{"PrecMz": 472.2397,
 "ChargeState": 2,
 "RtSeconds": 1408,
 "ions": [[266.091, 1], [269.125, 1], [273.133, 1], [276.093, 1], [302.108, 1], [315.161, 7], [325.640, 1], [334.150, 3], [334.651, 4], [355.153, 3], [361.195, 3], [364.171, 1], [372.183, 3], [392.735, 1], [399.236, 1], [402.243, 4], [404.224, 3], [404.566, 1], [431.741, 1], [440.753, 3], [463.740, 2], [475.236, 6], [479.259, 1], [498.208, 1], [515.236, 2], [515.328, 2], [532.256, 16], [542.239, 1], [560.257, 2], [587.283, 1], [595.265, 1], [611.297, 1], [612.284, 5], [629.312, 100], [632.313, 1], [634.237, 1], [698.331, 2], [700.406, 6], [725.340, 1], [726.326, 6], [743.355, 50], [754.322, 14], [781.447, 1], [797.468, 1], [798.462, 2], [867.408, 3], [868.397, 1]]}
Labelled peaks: 361.195 y2+, 475.236 y3+, 532.256 y4+, 629.312 y5+, 743.355 y6+, 372.183 y6++, 315.161 b3+, 515.236 y4-NH3+, 612.284 y5-NH3+, 726.326 y6-NH3+
What it could be:
1. SLNPGNWR | 0.99
Error: -2.5 ppm
Intensity explained: 72%
Protein: Minor tail protein (25, Q9B096)
Taxon: Mycobacterium phage
Neutral mass: 942.465 Da
Residues whose order the peaks leave open: S1-L2, W7-R8

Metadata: Sample source (organism): Mycobacterium phage Bxb1. Recorded for this sample: material: purified phage particles; extract: SDS lysate, S-trap tryptic digest. Digestion was done with trypsin. Spectra from timsTOF Pro 2.